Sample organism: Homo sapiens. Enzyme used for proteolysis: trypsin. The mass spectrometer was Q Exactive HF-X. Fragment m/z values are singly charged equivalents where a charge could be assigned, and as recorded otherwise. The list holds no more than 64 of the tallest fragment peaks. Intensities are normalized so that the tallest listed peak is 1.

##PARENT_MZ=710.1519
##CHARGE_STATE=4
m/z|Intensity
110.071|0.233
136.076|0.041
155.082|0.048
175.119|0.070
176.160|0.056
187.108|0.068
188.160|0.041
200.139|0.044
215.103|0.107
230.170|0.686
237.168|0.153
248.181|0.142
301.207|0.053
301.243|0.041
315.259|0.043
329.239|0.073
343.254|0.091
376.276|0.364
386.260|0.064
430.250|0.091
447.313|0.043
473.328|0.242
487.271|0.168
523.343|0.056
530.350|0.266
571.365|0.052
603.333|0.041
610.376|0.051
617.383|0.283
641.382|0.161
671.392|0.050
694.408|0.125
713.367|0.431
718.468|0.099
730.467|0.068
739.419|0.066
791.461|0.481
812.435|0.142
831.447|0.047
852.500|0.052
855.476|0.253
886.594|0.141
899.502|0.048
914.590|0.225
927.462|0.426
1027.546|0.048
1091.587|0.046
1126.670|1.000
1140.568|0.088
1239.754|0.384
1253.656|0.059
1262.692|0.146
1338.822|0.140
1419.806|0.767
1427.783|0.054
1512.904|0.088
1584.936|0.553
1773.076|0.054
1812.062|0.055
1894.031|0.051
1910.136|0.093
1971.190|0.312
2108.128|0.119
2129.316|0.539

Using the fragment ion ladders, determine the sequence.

At charge 4+, a precursor m/z of 710.1519 gives a neutral mass of 2836.578 Da.

y series | from C-terminus | start H2O + H+ (19.018):
y1 376.276: +357.258 = K(+229.16)
y2 473.328: +97.052 = P
y3 530.350: +57.022 = G
y4 617.383: +87.033 = S
y5 730.467: +113.084 = L/I
y ion 1584.936: +854.469 = a gap of unknown composition
y ion 1812.062: +227.126 = a gap that may be A + R, or L/I + N, or Q + V (this step gives no order)
Step from the last y ion to MH+: 1025.52 = a gap of unknown composition

Reading from the N-terminal end, the b series starts at a proton (1.007):
b1 301.207: +300.200 = A with the terminal +229.16
b2 430.250: +129.043 = E
b3 487.271: +57.021 = G
b5 713.367: +226.096 = a gap that may be E + P (this step gives no order)
b6 812.435: +99.068 = V
b7 927.462: +115.027 = D
b9 1140.568: +213.106 = a gap that may be G + R, or N + V (this step gives no order)
b10 1253.656: +113.088 = L/I
b ion 1894.031: +640.375 = a gap of unknown composition
b ion 2108.128: +214.097 = a gap that may be D + V (this step gives no order)

Between the cleavages of b 927.462 and y 1812.062, by the precursor mass: 99.07 = V
Between the cleavages of b 1140.568 and y 1812.062, by the precursor mass: 114.04 = N

That gives (+229.16)-AEG<gap 226.096>VDVNL<gap 640.375><gap 214.097>LSGPK(+229.16); these steps do not settle the rest. Any L could be I.

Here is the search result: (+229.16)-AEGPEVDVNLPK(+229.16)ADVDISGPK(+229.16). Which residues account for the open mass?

- PE: calculated 226.095, observed 226.096
- PK(+229.16)AD: calculated 640.375, observed 640.375
- VD: calculated 214.095, observed 214.097
Calculated mass 2836.579 Da; observed 2836.578 Da.

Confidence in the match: confident
Assignments:
ion	m/z
tag ion	230.170
y2++	237.168
b1+	301.207
y1+	376.276
b2+	430.250
y2+	473.328
b3+	487.271
y3+	530.350
y4+	617.383
int(PK(+229.16)AD)	641.382
b5+	713.367
y5+	730.467
b6+	812.435
int(PK(+229.16)ADVD)	855.476
b7+	927.462
b9+	1140.568
b10+	1253.656
y11+	1584.936
y13+	1812.062
b14+	1894.031
b16+	2108.128